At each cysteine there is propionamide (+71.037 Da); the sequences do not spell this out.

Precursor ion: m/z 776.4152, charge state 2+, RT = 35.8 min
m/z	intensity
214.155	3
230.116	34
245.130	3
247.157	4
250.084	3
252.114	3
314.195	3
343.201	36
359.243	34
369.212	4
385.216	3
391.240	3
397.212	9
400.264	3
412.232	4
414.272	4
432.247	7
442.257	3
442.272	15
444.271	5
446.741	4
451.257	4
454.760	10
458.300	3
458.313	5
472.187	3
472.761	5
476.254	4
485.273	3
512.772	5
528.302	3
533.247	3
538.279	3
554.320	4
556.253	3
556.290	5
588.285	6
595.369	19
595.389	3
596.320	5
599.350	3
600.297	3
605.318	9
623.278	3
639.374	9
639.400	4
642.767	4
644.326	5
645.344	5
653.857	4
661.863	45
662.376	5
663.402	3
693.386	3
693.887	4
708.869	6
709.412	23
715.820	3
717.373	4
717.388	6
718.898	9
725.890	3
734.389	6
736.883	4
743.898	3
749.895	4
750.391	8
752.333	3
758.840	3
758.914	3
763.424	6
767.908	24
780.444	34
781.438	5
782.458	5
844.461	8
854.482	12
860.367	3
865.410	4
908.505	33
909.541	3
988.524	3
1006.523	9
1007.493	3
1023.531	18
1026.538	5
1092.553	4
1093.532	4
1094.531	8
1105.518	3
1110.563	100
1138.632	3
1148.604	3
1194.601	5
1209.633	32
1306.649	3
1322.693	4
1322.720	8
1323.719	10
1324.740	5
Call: TQLVSDQANHVLAR
Conf.: very high, 99%
Mass error: -0.4 ppm | Share of listed intensity explained: 64% | Species: Homo sapiens | Precursor neutral mass: 1550.816 Da
Fragment assignments: 230.116: b2 | 343.201: b3 | 359.243: y3 | 414.272: a4 | 442.272: b4 | 454.760: y8++ | 458.313: y4 | 588.285: b11-H2O++ | 595.369: y5 | 596.320: y11-H2O++ | 605.318: y11++ | 644.326: b6 | 661.863: y12++ | 709.412: y6 | 717.373: y13-NH3++ | 725.890: y13++ | 763.424: y7-NH3 | 767.908: prec-NH3++ | 780.444: y7 | 908.505: y8 | 1006.523: y9-NH3 | 1023.531: y9 | 1092.553: y10-H2O | 1093.532: y10-NH3 | 1094.531: b10 | 1110.563: y10 | 1209.633: y11 | 1322.720: y12 | 1323.719: y12 M+1

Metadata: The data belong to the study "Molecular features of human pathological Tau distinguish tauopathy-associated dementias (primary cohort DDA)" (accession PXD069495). The material is from Homo sapiens. Sample conditions: material: cerebral cortex; clinical group: chronic traumatic encephalopathy; extract: sarkosyl-insoluble fraction. Proteolysis was carried out with trypsin. Acquired on timsTOF Pro.